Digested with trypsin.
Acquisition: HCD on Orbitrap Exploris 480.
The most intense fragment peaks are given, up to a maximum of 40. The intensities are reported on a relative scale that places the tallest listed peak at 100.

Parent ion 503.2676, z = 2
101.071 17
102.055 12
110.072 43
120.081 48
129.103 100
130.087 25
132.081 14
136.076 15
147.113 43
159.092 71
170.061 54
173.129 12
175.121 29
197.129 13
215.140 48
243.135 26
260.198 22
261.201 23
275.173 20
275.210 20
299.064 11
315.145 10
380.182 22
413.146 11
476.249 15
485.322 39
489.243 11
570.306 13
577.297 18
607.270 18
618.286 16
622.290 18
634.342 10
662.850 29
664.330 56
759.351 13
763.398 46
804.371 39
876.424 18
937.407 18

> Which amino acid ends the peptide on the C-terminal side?
That is arginine (R).

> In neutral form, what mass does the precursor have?
1004.521 Da, which is the difference m/z − 1.00728 multiplied by 2.

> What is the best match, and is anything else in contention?
EIVSTVSDR, 99%

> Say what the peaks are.
  175.121 y1
  476.249 y4
  577.297 y5
  664.330 y6
  763.398 y7
  243.135 b2
  102.055 a1
  215.140 a2